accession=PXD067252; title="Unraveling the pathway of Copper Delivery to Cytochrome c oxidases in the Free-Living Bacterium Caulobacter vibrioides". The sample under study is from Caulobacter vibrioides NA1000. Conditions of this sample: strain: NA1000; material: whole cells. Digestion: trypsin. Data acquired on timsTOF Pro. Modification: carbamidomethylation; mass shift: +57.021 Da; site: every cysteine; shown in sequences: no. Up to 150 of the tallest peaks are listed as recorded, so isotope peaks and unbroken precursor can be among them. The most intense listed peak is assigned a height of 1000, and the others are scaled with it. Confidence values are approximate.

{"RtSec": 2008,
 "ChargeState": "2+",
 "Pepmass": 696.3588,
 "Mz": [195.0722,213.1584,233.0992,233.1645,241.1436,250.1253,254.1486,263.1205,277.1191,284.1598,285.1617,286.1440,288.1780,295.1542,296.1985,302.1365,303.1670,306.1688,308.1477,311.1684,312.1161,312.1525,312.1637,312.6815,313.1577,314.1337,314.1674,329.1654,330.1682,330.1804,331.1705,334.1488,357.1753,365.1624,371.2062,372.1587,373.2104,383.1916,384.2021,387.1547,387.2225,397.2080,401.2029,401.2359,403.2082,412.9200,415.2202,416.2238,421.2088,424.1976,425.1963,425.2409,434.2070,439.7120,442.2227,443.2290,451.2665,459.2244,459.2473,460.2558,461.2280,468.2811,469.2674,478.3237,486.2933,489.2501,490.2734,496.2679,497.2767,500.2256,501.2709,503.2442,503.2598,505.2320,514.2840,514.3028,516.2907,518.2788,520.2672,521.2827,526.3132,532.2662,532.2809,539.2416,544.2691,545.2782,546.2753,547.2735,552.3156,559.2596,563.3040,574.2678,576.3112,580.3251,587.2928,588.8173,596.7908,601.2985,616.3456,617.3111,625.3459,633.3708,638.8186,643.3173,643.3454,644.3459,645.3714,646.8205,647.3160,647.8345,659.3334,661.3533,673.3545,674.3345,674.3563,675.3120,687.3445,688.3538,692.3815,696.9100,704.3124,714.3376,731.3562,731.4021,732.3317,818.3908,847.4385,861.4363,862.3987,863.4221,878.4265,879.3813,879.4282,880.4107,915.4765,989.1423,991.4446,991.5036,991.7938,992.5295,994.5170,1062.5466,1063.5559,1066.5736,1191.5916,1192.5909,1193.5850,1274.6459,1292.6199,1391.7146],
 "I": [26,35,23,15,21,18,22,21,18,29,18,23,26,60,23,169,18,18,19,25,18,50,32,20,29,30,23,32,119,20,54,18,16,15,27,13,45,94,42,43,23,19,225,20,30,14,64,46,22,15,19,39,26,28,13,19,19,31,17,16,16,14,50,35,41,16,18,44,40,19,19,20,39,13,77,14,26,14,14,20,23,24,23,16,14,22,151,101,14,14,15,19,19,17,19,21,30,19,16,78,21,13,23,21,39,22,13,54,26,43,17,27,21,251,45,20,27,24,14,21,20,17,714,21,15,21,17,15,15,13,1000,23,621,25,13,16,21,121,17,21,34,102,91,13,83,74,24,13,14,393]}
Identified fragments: y3 (459.2473), y4 (546.2753), y5 (617.3111), y6 (674.3345), y7 (731.3562), y8 (878.4265), y8^2 (439.7120), y9 (991.5036), y10 (1062.5466), y11 (1191.5916), y12 (1292.6199), y12^2 (646.8205), b3 (330.1682), b4 (401.2029), b5 (514.2840), b6 (661.3533), y2-17 (295.1542), y3-17 (442.2227), y7-17 (714.3376), y7-18^2 (357.1753), y11-18^2 (587.2928), y12-18 (1274.6459), b3-18 (312.1525), b4-18 (383.1916), b5-18 (496.2679), b6-18 (643.3454), a5 (486.2933), precursor-18^2 (687.3445), int. TEA (302.1365), int. EAL (314.1674), int. TEAL (415.2202), b3 13C (331.1705), y4 13C (547.2735), b6-18 13C (644.3459), y8 13C (879.4282), y10 13C (1063.5559), y11 13C (1192.5909), y11 13C2 (1193.5850)
Assignment: VTEALFGGASFHR - high, 99%
PTMs: none
Molecular formula: C63H94N18O18
Mass error: +2.7 ppm
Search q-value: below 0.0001
Organism: Caulobacter vibrioides
Observed mass: 1390.703 Da
Residues whose order the peaks leave open: F11-R13